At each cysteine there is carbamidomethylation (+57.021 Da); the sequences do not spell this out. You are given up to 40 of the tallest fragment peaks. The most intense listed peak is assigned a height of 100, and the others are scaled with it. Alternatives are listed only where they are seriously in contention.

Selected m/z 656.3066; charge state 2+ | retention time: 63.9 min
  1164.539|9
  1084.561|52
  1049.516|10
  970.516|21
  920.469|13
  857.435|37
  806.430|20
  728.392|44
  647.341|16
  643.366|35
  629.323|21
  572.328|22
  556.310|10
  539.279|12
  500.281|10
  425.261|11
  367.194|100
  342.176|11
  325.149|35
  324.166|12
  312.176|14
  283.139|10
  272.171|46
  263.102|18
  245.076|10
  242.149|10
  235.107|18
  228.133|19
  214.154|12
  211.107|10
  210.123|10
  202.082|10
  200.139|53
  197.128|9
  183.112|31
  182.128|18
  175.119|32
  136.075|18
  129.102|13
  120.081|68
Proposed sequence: FDENYAFLHR, very strong
Chemical formula: C61H82N16O17
Precursor error: -4.4 ppm
Intensity explained: 31%
Cleavages seen: 9 of 9
Source protein: DNA dC->dU-editing enzyme APOBEC-3B (APOBEC3B, Q9UH17)
Species: Homo sapiens
Neutral mass: 1310.599 Da
Stretches of unproven order: none
Matched peaks:
120.081,Imm-F
643.366,y5+
175.119,y1+
572.328,y4+
806.430,y6+
263.102,b2+
235.107,a2+
136.075,Imm-Y
312.176,y2+
920.469,y7+
425.261,y3+
1049.516,y8+
1164.539,y9+

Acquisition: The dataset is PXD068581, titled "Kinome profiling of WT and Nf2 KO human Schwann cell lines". The sample was sourced from Homo sapiens. Experimental condition: strain: hTERT ipn02.3 2lambda Schwann cell line; material: cultured Schwann cells; genotype: NF2 knockout; clone: NF2 knockout clone 3; medium: DMEM with 10% fetal bovine serum; extract: multiplexed kinase inhibitor bead (MIB) enrichment. The peptides come from proteins digested with trypsin. Recorded with HCD fragmentation (instrument: Q Exactive HF).